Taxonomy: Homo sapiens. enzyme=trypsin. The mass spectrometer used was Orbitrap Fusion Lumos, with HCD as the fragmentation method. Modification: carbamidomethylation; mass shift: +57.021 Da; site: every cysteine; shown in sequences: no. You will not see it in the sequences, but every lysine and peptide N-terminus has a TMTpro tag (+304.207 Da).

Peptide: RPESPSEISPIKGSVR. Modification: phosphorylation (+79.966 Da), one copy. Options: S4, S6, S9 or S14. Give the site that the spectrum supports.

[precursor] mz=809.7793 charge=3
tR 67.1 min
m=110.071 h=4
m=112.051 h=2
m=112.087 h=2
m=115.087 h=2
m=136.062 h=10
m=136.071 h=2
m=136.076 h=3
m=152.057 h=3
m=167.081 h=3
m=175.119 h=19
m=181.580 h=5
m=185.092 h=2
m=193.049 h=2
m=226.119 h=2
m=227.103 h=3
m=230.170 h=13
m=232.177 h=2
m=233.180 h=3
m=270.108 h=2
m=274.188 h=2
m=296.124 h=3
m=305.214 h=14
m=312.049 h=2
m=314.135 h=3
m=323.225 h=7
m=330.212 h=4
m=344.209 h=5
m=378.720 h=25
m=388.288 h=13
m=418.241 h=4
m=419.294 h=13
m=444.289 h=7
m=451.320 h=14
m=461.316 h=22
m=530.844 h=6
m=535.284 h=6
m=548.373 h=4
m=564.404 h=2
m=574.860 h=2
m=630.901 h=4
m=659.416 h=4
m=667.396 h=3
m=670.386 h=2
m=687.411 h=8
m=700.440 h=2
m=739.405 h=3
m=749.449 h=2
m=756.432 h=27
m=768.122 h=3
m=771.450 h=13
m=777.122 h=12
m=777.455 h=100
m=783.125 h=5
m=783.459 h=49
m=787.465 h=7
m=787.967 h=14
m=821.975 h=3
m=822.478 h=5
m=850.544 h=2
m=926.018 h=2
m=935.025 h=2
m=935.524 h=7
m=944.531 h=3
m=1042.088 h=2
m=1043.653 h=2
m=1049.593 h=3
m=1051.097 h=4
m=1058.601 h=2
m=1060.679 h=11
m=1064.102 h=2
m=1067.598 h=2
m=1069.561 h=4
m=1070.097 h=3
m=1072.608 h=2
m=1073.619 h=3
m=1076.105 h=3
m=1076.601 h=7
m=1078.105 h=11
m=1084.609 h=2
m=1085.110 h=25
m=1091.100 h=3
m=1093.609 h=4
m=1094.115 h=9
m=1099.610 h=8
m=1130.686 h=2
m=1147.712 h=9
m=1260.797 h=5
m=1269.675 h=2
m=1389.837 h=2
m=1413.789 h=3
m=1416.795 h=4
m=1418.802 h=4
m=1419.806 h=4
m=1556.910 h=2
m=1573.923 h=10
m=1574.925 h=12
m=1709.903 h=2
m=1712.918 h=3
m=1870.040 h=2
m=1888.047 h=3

S4 fits y12++ at 787.465 and y12 at 1573.923; the alternative, S6, fails to. The modification must be on S4, not on S9, to fit y12++ at 787.465, y8 at 1147.712 and y12 at 1573.923. On the basis of y7 at 1060.679, y8 at 1147.712 and y12 at 1573.923, the site that fits is S4, not S14. Modification site S4, peptide RPES[Phospho]PSEISPIKGSVR.

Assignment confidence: confident
Annotated peaks: 175.119 = y1 +R, 274.188 = y2 +V, 418.241 = y4 +GS, 850.544 = y5 +K, 1060.679 = y7 +PI, 530.844 = y7++, 1147.712 = y8 +S, 1260.797 = y9 +I, 630.901 = y9++, 1389.837 = y10 +E, 1573.923 = y12 +PS, 787.465 = y12++, 461.316 = b1 +R, 687.411 = b3 +PE, 344.209 = b3++, 1043.653 = y7-NH3, 1130.686 = y8-NH3, 1556.910 = y12-NH3, 821.975 = y13-H3PO4++, 935.025 = y15-H3PO4++, 670.386 = b3-NH3, 756.432 = b4-H3PO4, 378.720 = b4-H3PO4++, 1069.561 = b7-H3PO4, 535.284 = b7-H3PO4++, 1269.675 = b9-H3PO4, 659.416 = a3, 777.122 = precursor-H3PO4+++, 296.124 = int(PSE-H2O), 314.135 = int(PSE), 112.087 = imm. R-NH3, 305.214 = intact tag, 1574.925 = y12 13C